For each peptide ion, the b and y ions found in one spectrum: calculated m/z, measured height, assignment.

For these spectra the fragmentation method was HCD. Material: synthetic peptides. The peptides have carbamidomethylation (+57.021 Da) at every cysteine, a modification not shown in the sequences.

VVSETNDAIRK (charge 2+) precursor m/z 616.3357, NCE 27
147.113 [121] (y1)
199.144 [343] (b2)
286.176 [75] (b3)
517.267 [624] (y9++)
566.801 [232] (y10++)
716.405 [106] (y6)
817.453 [201] (y7)
946.495 [94] (y8)
1033.527 [999] (y9)
1085.559 [97] (b10)

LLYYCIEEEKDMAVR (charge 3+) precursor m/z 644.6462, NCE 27
175.119 [34] (y1)
227.175 [191] (b2)
345.224 [16] (y3)
390.239 [17] (b3)
424.718 [9] (y7++)
476.265 [31] (y4)
553.761 [15] (y9++)
591.292 [34] (y5)
610.303 [51] (y10++)
690.318 [284] (y11++)
719.387 [30] (y6)
771.850 [409] (y12++)
848.429 [31] (y7)
853.382 [999] (y13++)
909.924 [162] (y14++)
977.472 [41] (y8)
1106.515 [76] (y9)
1219.599 [35] (y10)

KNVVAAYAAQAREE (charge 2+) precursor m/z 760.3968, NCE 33
148.060 [7] (y1)
243.145 [208] (b2)
277.103 [8] (y2)
342.214 [411] (b3)
409.232 [2] (b8++)
433.204 [53] (y3)
441.282 [245] (b4)
444.751 [3] (b9++)
504.241 [82] (y4)
512.319 [156] (b5)
583.356 [113] (b6)
622.349 [22] (b12++)
632.300 [81] (y5)
686.870 [17] (b13++)
703.337 [200] (y6)
746.420 [55] (b7)
774.374 [340] (y7)
817.457 [33] (b8)
888.494 [18] (b9)
937.437 [452] (y8)
1008.474 [565] (y9)
1016.552 [8] (b10)
1079.512 [999] (y10)
1178.580 [554] (y11)
1277.648 [265] (y12)
1391.691 [231] (y13)

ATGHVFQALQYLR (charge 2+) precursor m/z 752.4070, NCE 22
175.119 [148] (y1)
288.203 [75] (y2)
367.172 [351] (b4)
451.266 [195] (y3)
466.241 [790] (b5)
579.325 [159] (y4)
608.809 [63] (b11++)
613.309 [250] (b6)
637.854 [350] (y10++)
666.365 [476] (y11++)
692.409 [131] (y5)
716.888 [95] (y12++)
741.368 [135] (b7)
763.446 [202] (y6)
812.405 [115] (b8)
891.505 [310] (y7)
925.489 [102] (b9)
1038.573 [999] (y8)
1053.548 [97] (b10)
1137.641 [528] (y9)
1216.611 [81] (b11)
1329.695 [158] (b12)
1331.722 [48] (y11)

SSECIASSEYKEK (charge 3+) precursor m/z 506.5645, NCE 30
147.113 [689] (y1)
175.071 [728] (b2)
276.155 [124] (y2)
284.160 [206] (y4++)
348.682 [123] (y5++)
392.198 [205] (y6++)
435.714 [309] (y7++)
464.145 [188] (b4)
471.232 [729] (y8++)
527.774 [506] (y9++)
567.314 [420] (y4)
607.790 [999] (y10++)
672.311 [897] (y11++)
696.356 [426] (y5)
715.827 [468] (y12++)
783.388 [390] (y6)
870.420 [858] (y7)
941.457 [924] (y8)
1054.542 [145] (y9)

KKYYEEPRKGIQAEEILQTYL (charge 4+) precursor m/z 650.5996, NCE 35
129.102 [562] (b2++)
132.102 [287] (y1)
238.127 [61] (b5+++)
257.197 [124] (b2)
295.165 [475] (y2)
396.213 [33] (y3)
420.261 [73] (b3)
574.305 [67] (b14+++)
617.320 [534] (b15+++)
640.343 [139] (b10++)
655.014 [364] (b16+++)
692.709 [87] (b17+++)
696.885 [64] (b11++)
712.366 [117] (b5)
760.915 [163] (b12++)
796.433 [76] (b13++)
841.409 [178] (b6)
860.954 [108] (b14++)
925.476 [999] (b15++)
982.018 [860] (b16++)
1038.560 [410] (b17++)
1102.589 [56] (b18++)

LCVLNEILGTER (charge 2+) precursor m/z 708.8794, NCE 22
175.119 [65] (y1)
274.122 [999] (b2)
304.162 [116] (y2)
373.190 [832] (b3)
405.209 [122] (y3)
462.231 [928] (y4)
466.246 [6] (y8++)
486.274 [278] (b4)
522.788 [5] (y9++)
572.322 [69] (y10++)
575.315 [560] (y5)
600.317 [106] (b5)
652.337 [234] (y11++)
688.399 [416] (y6)
729.360 [173] (b6)
817.441 [223] (y7)
842.444 [148] (b7)
931.484 [570] (y8)
955.528 [144] (b8)
1012.550 [29] (b9)
1044.568 [522] (y9)
1113.597 [21] (b10)
1143.637 [524] (y10)
1242.640 [8] (b11)
1303.667 [13] (y11)

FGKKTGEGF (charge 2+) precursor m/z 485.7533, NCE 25
166.086 [257] (y1)
205.097 [156] (b2)
223.108 [348] (y2)
333.192 [65] (b3)
352.150 [16] (y3)
374.703 [244] (b7++)
383.708 [354] (y7++)
403.214 [363] (b8++)
409.172 [31] (y4)
412.219 [999] (y8++)
461.287 [79] (b4)
510.219 [84] (y5)
562.335 [72] (b5)
619.356 [44] (b6)
638.314 [333] (y6)
748.399 [270] (b7)
766.409 [189] (y7)
805.420 [185] (b8)
823.431 [435] (y8)

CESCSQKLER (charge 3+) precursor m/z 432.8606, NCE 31
175.119 [999] (y1)
304.162 [244] (y2)
380.719 [70] (y6++)
417.246 [509] (y3)
460.735 [144] (y7++)
504.251 [580] (y8++)
545.341 [408] (y4)
568.772 [109] (y9++)
760.431 [421] (y6)

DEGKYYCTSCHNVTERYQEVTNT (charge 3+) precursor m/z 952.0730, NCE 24
234.108 [726] (y2)
335.156 [684] (y3)
430.193 [234] (b4)
593.257 [336] (b5)
701.264 [302] (b11++)
758.285 [578] (b12++)
807.819 [381] (b13++)
1082.447 [216] (b17++)
1131.481 [355] (y18++)
1146.476 [404] (b18++)
1210.997 [573] (b19++)
1213.013 [999] (y19++)
1240.580 [266] (y10)
1260.531 [739] (b20++)
1311.055 [584] (b21++)

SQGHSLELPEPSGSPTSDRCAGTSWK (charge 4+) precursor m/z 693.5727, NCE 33
147.113 [66] (y1)
216.098 [13] (b2)
333.192 [52] (y2)
370.172 [19] (b7++)
410.178 [49] (b4)
420.224 [35] (y3)
426.714 [43] (b8++)
455.879 [14] (y12+++)
475.241 [66] (b9++)
497.210 [59] (b5)
521.272 [15] (y4)
539.762 [15] (b10++)
565.258 [359] (y16+++)
578.293 [13] (y5)
610.294 [65] (b6)
634.788 [15] (y11++)
640.623 [17] (y18+++)
649.330 [13] (y6)
683.314 [163] (y12++)
721.332 [53] (y20+++)
726.830 [36] (y13++)
739.337 [316] (b7)
755.341 [199] (y14++)
798.857 [312] (y15++)
809.361 [16] (y7)
847.384 [999] (y16++)
852.421 [487] (b8)
903.911 [32] (b18++)
911.905 [52] (y17++)
960.431 [81] (y18++)
965.462 [43] (y8)
1078.516 [90] (b10)
1365.622 [27] (y12)

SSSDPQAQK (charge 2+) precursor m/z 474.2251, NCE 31
147.113 [102] (y1)
175.071 [343] (b2)
275.171 [82] (y2)
286.164 [126] (y5++)
346.208 [163] (y3)
377.130 [19] (b4)
474.267 [109] (y4)
571.320 [999] (y5)
686.347 [158] (y6)
773.379 [367] (y7)
860.411 [15] (y8)

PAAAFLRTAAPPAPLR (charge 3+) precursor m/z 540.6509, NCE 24
169.097 [221] (b2)
175.119 [25] (y1)
240.134 [110] (b3)
277.176 [26] (y5++)
311.171 [63] (b4)
325.703 [540] (y6++)
361.221 [27] (y7++)
364.216 [25] (b7++)
385.256 [10] (y3)
414.740 [29] (b8++)
450.259 [112] (b9++)
456.293 [8] (y4)
458.240 [27] (b5)
485.777 [303] (b10++)
525.314 [29] (y10++)
534.303 [108] (b11++)
553.346 [222] (y5)
581.856 [74] (y11++)
618.348 [8] (b13++)
650.398 [252] (y6)
655.391 [254] (y12++)
690.909 [277] (y13++)
721.436 [52] (y7)
723.417 [41] (b15++)
726.428 [999] (y14++)
727.425 [257] (b7)
761.946 [610] (y15++)
893.520 [10] (y9)
899.510 [29] (b9)
970.547 [271] (b10)

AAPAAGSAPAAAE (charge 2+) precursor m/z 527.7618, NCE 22
143.081 [72] (b2)
148.060 [999] (y1)
219.098 [913] (y2)
240.134 [116] (b3)
290.135 [129] (y3)
311.171 [178] (b4)
382.208 [249] (b5)
439.230 [88] (b6)
458.225 [599] (y5)
526.262 [260] (b7)
529.262 [240] (y6)
597.299 [419] (b8)
616.294 [39] (y7)
673.315 [157] (y8)
694.352 [266] (b9)
744.352 [80] (y9)
765.389 [329] (b10)
836.426 [535] (b11)
907.463 [349] (b12)
912.442 [47] (y11)